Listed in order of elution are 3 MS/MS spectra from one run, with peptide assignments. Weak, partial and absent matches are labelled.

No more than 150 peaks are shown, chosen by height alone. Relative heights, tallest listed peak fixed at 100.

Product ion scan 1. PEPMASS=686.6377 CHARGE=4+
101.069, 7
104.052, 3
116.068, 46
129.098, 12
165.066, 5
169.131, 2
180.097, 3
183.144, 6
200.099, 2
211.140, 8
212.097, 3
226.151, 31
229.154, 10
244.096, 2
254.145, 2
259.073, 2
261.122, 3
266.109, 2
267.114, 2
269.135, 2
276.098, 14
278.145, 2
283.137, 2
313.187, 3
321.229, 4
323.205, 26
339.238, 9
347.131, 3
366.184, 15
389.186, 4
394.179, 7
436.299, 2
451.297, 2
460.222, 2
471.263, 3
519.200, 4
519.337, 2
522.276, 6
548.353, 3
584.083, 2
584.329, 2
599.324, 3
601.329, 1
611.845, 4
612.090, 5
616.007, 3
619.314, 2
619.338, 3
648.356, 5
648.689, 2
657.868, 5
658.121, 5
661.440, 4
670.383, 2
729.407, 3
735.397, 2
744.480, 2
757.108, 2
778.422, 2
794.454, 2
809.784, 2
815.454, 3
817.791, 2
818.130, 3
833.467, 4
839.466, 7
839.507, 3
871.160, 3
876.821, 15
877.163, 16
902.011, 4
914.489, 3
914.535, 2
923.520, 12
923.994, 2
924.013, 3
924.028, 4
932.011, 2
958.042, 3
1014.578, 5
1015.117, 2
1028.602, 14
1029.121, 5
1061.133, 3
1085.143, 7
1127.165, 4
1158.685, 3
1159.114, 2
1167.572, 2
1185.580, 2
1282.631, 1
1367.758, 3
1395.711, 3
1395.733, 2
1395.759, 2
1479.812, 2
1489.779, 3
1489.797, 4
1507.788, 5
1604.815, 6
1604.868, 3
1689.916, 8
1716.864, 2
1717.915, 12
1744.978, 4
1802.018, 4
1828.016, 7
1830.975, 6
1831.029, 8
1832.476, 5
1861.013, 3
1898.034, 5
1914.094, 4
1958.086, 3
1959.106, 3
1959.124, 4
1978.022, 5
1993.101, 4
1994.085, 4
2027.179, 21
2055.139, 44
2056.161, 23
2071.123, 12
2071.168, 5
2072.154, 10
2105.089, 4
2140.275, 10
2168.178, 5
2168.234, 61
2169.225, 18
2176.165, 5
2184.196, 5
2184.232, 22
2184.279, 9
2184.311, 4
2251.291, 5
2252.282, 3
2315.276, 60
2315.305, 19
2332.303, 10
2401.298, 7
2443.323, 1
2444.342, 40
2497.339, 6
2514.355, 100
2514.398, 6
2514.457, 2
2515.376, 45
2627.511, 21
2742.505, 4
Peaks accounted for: 116.07 y1, 229.15 y2, 670.38 y6, 1914.09 y17, 2027.18 y18, 2140.28 y19, 2443.32 y21, 2514.40 y22, 658.12 y23++++, 1507.79 b13, 1831.03 b16, 2315.28 b20, 2444.34 b21, 815.45 b21+++, 876.82 b23+++, 1489.80 b13-H2O, 1028.60 b18-H2O++, 2184.20 b19-H2O, 2497.34 b22-H2O, 1479.81 a13, 313.19 int(ALQ), 101.07 Imm-Q, 877.16 b23+++ isotope, 1029.12 b18-H2O++ isotope
Possible identities:
* NDAFRLLHALQDLILPENQLEALP | 0.90
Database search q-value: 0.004
Measured neutral mass: 2742.522 Da
Order not fixed by the main ion series: F4-R5, H8-L13, I14-P16, E17-N18, Q19-L20

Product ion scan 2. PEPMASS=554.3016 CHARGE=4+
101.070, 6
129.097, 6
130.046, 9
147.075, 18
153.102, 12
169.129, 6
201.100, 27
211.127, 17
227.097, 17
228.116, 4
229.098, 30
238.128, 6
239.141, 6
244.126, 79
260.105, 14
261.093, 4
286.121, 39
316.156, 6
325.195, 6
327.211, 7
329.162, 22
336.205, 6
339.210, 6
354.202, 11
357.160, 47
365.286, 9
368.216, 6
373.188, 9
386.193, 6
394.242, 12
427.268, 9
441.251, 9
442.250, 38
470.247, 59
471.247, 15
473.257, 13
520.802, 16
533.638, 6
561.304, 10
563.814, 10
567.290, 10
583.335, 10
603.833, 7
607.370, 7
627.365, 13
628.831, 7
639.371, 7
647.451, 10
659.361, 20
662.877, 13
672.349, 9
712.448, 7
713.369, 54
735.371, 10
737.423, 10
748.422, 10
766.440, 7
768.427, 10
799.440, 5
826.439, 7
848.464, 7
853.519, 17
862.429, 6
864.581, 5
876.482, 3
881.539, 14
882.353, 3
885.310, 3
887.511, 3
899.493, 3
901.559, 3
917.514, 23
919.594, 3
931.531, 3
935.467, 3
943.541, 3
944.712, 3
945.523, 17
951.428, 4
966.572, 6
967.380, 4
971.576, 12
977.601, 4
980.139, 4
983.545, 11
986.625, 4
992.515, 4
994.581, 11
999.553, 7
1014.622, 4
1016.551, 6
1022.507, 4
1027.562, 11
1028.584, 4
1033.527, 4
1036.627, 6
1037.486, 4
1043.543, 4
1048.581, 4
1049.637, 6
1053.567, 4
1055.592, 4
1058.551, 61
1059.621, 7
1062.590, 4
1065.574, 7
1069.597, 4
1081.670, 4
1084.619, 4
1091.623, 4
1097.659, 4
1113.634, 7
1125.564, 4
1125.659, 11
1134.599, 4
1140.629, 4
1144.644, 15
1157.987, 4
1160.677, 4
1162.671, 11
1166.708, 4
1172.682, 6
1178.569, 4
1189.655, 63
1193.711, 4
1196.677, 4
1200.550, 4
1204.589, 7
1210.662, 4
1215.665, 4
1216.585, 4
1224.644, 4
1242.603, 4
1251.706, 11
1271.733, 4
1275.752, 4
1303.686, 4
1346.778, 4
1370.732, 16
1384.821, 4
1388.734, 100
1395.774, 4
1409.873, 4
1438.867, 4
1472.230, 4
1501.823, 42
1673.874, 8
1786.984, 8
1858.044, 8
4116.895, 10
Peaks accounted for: 147.08 y1, 244.13 y2, 713.37 y7, 826.44 y8, 1043.54 y19++, 735.37 b6, 945.52 b8, 473.26 b8++, 1058.55 b9, 1189.66 b10, 659.36 b11++, 1388.73 b12, 1501.82 b13, 533.64 b14+++, 1786.98 b16, 1858.04 b17, 130.05 y1-NH3, 227.10 y2-NH3, 339.21 y3-H2O, 768.43 b7-CH4SO, 520.80 b9-H2O++, 1370.73 b12-H2O, 917.51 a8, 260.11 int(MGA), 286.12 int(PMG), 357.16 int(PMGA), 373.19 int(LMQ), 470.25 int(PMGAL), 583.34 int(PLLMQ), 101.07 Imm-Q, 471.25 int(PMGAL) isotope
Possible identities:
* KM(ox)RMATPLLMQALPMGALPQ | 0.50
* KMRM(ox)ATPLLMQALPMGALPQ | 0.45
Measured neutral mass: 2213.177 Da

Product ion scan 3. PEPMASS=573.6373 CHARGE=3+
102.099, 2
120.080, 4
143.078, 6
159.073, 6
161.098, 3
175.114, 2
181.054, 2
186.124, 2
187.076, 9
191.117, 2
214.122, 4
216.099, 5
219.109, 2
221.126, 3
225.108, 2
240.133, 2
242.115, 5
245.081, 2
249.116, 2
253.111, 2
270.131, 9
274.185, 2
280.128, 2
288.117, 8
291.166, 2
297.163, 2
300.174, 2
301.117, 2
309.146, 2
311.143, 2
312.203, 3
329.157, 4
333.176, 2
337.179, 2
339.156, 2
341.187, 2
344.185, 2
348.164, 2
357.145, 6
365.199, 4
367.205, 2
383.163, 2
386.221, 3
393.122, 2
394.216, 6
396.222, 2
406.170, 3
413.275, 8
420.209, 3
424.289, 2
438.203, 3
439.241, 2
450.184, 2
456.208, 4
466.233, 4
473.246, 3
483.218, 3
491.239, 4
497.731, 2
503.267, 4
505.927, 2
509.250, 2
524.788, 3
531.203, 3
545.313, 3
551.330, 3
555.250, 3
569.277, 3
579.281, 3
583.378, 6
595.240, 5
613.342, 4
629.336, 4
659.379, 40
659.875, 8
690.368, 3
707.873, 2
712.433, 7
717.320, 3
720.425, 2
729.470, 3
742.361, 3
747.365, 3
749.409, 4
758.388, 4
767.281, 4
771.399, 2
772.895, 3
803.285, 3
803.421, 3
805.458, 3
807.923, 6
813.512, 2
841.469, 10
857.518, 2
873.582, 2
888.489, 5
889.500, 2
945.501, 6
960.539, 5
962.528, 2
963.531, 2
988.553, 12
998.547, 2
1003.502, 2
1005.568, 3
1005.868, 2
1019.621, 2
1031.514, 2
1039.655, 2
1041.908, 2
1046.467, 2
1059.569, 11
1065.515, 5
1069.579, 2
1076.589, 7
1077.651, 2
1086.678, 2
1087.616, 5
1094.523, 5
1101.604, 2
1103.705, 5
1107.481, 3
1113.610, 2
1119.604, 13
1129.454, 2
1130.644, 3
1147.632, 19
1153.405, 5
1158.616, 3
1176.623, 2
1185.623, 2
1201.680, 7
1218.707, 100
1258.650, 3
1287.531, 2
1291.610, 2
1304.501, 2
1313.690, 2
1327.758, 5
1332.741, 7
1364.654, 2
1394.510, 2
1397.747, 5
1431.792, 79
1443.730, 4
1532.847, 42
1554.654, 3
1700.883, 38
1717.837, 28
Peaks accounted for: 274.19 y2, 729.47 y6, 1005.57 y8, 503.27 y8++, 1076.59 y9, 1147.63 y10, 1218.71 y11, 659.38 y12++, 1431.79 y13, 1532.85 y14, 187.08 b2, 288.12 b3, 413.28 y3-NH3, 583.38 y5-NH3, 712.43 y6-NH3, 841.47 y7-NH3, 988.55 y8-NH3, 1059.57 y9-NH3, 1130.64 y10-NH3, 1201.68 y11-NH3, 707.87 y13-NH3++, 758.39 y14-NH3++, 483.22 b5-H2O, 555.25 b6-NH3, 159.07 a2, 186.12 int(NV-CO), 214.12 int(NV), 216.10 int(TN), 348.16 int(AFE), 406.17 int(FEE), 120.08 Imm-F, 659.88 y12++ isotope
Possible identities:
* DATNVAAAFEEAVRRV | 0.90
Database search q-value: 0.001
Measured neutral mass: 1717.890 Da
Order not fixed by the main ion series: D1-A2, F9-E10, E11-R14, R15-V16

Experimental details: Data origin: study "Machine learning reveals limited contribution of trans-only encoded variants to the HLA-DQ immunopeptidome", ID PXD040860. Sampled organism(s): Homo sapiens. HLA-DQ affinity purification with SPVL3 antibody from cell pellets, acid elution, offline C18 RP-HPLC fractionation at pH 2 (2-min fractions), with iRT peptides added; nanoLC C18 gradient, TripleTOF 5600, positive mode IDA with CID. The sample: run type: fraction series; strain: IHW09023; material: HLA-homozygous B lymphoblastoid cells; medium: RPMI with 15% fetal bovine serum and sodium pyruvate; extract: HLA-DQ-bound peptides (SPVL3 antibody affinity eluate); fraction: RP-HPLC fraction 25. The peptides were analyzed without enzymatic digestion. The instrument in this experiment was TripleTOF 5600.